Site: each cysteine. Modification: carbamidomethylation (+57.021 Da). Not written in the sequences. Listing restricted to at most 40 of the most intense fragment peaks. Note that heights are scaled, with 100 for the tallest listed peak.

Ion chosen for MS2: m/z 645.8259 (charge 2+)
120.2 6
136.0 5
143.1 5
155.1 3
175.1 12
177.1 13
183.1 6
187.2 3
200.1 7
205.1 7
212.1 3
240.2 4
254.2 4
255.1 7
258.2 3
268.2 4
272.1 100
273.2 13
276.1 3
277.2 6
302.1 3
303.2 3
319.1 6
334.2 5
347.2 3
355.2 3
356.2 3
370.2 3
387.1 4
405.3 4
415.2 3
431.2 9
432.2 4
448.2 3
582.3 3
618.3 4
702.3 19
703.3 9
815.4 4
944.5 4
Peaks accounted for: imm F (120.2) | b2 (143.1) | y1 (175.1) | b3-NH3 (183.1) | b3 (200.1) | y2-H2O (254.2) | y2-NH3 (255.1) | y2 (272.1) | a4 (319.1) | b4 (347.2) | y3-NH3 (370.2) | y3 (387.1) | a5 (448.2) | y6 (702.3) | y6 M+1 (703.3) | y7 (815.4) | y8 (944.5)
Top hit: AAGFELPAFDPR (prob. 0.99)
Modifications: none | Mass error: -2.5 ppm | Share of listed intensity explained: 65% | Neutral mass: 1289.637 Da | Order not shown by the fragments: P7-F9

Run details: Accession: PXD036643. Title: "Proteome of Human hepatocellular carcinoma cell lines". The analysed material came from Homo sapiens. Sample conditions: run type: fraction series; strain: HCCLM3; material: cultured cells; health: hepatocellular carcinoma; medium: DMEM with 10% fetal bovine serum; extract: whole-cell lysate tryptic peptides, high-pH reversed-phase fractionated; fraction: 5. Proteolytic enzyme: trypsin. The peptide ions were fragmented by HCD; the mass spectrometer was Q Exactive HF. Fragment masses are of low resolution, good to about 0.5 m/z.